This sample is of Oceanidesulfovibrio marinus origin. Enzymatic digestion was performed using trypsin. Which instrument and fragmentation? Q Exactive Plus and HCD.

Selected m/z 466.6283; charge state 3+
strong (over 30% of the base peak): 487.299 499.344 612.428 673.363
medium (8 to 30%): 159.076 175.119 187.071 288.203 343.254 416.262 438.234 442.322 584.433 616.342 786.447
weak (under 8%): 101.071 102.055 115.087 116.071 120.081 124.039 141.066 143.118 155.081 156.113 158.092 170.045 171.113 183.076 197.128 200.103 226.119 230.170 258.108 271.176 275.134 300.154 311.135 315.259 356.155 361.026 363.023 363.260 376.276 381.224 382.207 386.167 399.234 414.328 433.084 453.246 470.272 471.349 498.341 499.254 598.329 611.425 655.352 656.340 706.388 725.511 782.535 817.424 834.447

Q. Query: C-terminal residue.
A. Arginine (R).

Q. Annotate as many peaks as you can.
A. 175.119 [y1] | 288.203 [y2] | 416.262 [y3] | 487.299 [y4] | 616.342 [y5] | 673.363 [y6] | 786.447 [y7] | 343.254 [b1] | 442.322 [b2] | 499.344 [b3] | 612.428 [b4] | 725.511 [b5] | 782.535 [b6] | 158.092 [y1-NH3] | 271.176 [y2-NH3] | 399.234 [y3-NH3] | 470.272 [y4-NH3] | 598.329 [y5-H2O] | 655.352 [y6-H2O] | 656.340 [y6-NH3] | 315.259 [a1] | 414.328 [a2] | 471.349 [a3] | 584.433 [a4] | 143.118 [internal GL-CO] | 159.076 [internal GE-CO] | 171.113 [internal GL] | 187.071 [internal GE] | 200.103 [internal AQ] | 258.108 [internal GEA] | 300.154 [internal LGE] | 386.167 [internal GEAQ] | 101.071 [imm Q] | 102.055 [imm E] | 230.170 [intact tag]

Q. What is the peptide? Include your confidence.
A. [TMT6plex]-LVGLLGEAQLR
Reliability: secure

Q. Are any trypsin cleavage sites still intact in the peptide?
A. No, none.

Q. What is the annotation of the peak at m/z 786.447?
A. mz=786.447; ion=y7; description=the last 7 residues (LGEAQLR), charge 1+

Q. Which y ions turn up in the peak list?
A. y1, y2, y3, y4, y5, y6 and y7.

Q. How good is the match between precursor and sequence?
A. Against the calculated m/z of 466.6274, the error is +1.8 ppm.